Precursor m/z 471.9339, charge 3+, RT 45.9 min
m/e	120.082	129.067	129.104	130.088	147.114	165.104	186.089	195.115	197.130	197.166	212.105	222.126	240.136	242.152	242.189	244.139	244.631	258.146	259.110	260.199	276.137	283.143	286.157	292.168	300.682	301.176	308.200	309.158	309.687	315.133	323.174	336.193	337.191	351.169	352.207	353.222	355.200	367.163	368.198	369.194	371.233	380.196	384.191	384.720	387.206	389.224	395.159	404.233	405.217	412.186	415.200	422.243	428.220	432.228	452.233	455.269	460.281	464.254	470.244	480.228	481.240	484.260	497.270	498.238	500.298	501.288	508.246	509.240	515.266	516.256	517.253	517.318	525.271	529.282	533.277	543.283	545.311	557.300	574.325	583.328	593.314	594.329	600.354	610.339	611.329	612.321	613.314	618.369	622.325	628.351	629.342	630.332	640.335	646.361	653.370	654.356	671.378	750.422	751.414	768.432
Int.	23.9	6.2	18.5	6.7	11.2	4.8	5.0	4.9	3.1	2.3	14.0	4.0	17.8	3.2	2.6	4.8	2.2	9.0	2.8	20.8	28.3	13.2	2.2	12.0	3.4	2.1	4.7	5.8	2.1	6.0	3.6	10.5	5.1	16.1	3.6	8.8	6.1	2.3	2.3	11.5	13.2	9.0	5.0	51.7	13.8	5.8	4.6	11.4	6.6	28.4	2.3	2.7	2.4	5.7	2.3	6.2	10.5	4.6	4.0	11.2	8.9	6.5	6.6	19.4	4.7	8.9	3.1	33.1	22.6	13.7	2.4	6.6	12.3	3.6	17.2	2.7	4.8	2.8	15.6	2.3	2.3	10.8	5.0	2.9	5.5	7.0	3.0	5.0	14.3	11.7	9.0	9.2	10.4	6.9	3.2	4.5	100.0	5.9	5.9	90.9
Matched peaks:
147.114: y(1) +K
260.199: y(2) +L
460.281: y(4) +AE
574.325: y(5) +N
671.378: y(6) +P
336.193: y(6)++
768.432: y(7) +P
384.720: y(7)++
258.146: b(2) +EK
405.217: b(3) +F
533.277: b(4) +Q
646.361: b(5) +I
129.104: y(1)-H2O
130.088: y(1)-NH3
242.189: y(2)-H2O
371.233: y(3)-H2O
557.300: y(5)-NH3
653.370: y(6)-H2O
654.356: y(6)-NH3
750.422: y(7)-H2O
240.136: b(2)-H2O
387.206: b(3)-H2O
515.266: b(4)-H2O
628.351: b(5)-H2O
618.369: a(5)
186.089: internal NA
195.115: internal PP
212.105: internal PN
242.152: internal QI
276.137: internal FQ
283.143: internal PNA
308.200: internal IPP
309.158: internal PPN
315.133: internal NAE
380.196: internal PPNA
389.224: internal FQI
404.233: internal KFQ
412.186: internal PNAE
422.243: internal IPPN
428.220: internal NAEL
509.240: internal PPNAE
517.318: internal KFQI
525.271: internal PNAEL
622.325: internal PPNAEL
120.082: Imm-F
Leading candidate: EKFQIPPNAELK
Certainty: 99%
Molecular formula: C65H104N16O19
Mass error: +9.5 ppm
Intensity explained: 69%
Backbone bonds with an ion: 9 of 11
Protein: Peptidyl-prolyl cis-trans isomerase FKBP4 (FKBP4, Q02790)
Residues: 233-244
Protein's organism: Homo sapiens
Residues the ladder does not order: E1-K2, A9-E10

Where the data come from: Organism(s): Homo sapiens. The sample was digested using trypsin. Acquired with HCD fragmentation.